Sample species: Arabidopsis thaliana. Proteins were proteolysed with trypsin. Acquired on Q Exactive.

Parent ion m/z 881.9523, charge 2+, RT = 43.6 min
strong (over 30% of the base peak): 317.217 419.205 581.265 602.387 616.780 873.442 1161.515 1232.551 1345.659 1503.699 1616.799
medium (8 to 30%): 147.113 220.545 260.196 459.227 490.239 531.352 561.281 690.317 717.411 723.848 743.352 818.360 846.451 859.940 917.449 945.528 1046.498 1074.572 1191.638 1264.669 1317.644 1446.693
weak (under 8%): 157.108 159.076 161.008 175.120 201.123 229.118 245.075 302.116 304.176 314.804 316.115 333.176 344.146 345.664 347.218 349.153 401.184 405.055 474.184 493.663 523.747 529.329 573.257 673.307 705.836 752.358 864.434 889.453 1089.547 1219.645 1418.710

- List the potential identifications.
  RFDAAEQVEDALTGLK
Probability correct: 99%

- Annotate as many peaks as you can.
  147.11 y1, 159.08 int(TG), 201.12 int(VE-CO), 229.12 int(VE), 245.08 int(ED), 260.20 y2, 304.18 b2, 316.12 int(EDA), 317.22 y3, 344.15 int(VED), 419.21 b3, 459.23 b8²⁺, 490.24 b4, 523.75 b9²⁺, 531.35 y5, 561.28 b5, 581.27 b10²⁺, 602.39 y6, 616.78 b11²⁺, 673.31 b6-NH3, 690.32 b6, 717.41 y7, 723.85 b13²⁺, 743.35 b14-H2O²⁺, 752.36 b14²⁺, 846.45 y8, 873.44 prec-NH3²⁺, 889.45 a8, 917.45 b8, 945.53 y9, 1046.50 b9, 1161.52 b10, 1232.55 b11, 1317.64 a12, 1345.66 b12, 1446.69 b13, 1503.70 b14, 1616.80 b15

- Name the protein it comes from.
  (thale cress) hypothetical protein (AT9943_LOCUS11890, A0A7G2ESJ9), residues 185 to 200 (not unique: other genes encoding it, 7).